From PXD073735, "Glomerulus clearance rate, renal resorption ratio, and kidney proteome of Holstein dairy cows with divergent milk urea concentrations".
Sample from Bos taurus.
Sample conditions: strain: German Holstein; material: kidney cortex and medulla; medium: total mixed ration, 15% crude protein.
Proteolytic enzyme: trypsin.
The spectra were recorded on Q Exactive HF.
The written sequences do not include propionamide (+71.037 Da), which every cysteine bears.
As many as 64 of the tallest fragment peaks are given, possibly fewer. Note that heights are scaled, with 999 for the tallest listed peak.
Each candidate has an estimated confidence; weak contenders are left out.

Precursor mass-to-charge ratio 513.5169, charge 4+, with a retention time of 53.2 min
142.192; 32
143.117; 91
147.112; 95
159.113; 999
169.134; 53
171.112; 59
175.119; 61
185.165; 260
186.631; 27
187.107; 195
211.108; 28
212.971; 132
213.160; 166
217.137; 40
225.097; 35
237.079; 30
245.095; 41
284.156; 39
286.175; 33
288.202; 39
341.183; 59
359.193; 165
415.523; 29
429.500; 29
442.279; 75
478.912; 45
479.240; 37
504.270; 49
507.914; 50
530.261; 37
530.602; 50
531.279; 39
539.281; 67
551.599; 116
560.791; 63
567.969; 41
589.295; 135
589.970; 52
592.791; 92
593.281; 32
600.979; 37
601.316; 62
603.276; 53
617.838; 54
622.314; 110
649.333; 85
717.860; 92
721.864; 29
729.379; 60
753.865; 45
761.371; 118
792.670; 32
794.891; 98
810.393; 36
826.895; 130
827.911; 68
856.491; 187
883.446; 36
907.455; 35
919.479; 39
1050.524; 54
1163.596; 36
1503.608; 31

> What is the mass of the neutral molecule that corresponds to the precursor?
With 1.00728 as the proton mass, (m/z − 1.00728) × 4 = 2050.038 Da.

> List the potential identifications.
SVVLMSHLGRPDGVPM[Oxidation]PDK, probability 99%

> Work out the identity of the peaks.
int(LG-28) 143.117
y1 147.112
a2 159.113
int(LG) 171.112
int(VL-28) 185.165
b2 187.107
int(VL) 213.160
int(SH) 225.097
int(PM[Oxidation]) 245.095
b3 286.175
y3-18 341.183
y3 359.193
y13^3 478.912
y14^3 507.914
y5-64 539.281
y15^3 551.599
y11-64^2 560.791
y16^3 589.295
y11^2 592.791
y5 603.276
y17^3 622.314
y12^2 649.333
y13^2 717.860
y14-64^2 729.379
y14^2 761.371
y8-64 810.393
y15^2 826.895
y16^2 883.446
y9-64 907.455

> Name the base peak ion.
Peak at m/z 159.113, assigned a2: the first 2 residues (SV), charge 1+, minus CO.

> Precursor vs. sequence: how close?
With a calculated m/z of 513.5158, the error comes to +2.2 ppm.

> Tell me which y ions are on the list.
y1, y3, y5, y11, y12, y13, y14, y15, y16 and y17.